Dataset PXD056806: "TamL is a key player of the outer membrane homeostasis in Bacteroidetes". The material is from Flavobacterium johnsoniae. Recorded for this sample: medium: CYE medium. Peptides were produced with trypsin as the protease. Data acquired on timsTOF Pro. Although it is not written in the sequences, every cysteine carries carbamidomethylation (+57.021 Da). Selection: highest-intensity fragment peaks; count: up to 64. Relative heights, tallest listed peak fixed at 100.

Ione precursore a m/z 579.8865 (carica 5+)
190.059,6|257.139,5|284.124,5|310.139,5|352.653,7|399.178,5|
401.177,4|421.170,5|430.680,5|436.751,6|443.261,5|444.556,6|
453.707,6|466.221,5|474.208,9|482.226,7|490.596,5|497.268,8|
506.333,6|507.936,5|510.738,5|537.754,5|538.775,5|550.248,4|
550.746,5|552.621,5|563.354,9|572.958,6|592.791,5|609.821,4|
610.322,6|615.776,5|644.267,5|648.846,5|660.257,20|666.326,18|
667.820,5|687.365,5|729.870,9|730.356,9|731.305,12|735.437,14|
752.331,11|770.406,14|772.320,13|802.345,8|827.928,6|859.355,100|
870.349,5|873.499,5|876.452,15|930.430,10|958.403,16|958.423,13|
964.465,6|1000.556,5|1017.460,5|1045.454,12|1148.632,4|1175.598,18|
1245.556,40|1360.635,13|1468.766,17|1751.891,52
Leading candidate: SVSGDREDAAGVPDAPSHFQHTAGLVFK 0.90
Modified residues: none; Elemental formula: C126H191N37O42; Explained intensity: 26%; Bond coverage: 9 of 27; Termini: one end was not made by the enzyme
Fragment matches: y16 (1751.89), y13 (1468.77), y16++ (876.45), y7 (735.44), y14++ (770.41), b11 (1045.45), y5 (563.35), y4 (506.33), y8++ (436.75), y9 (1000.56), int PDA (284.12), a11 (1017.46), int DRE (401.18), int HFQH (550.25)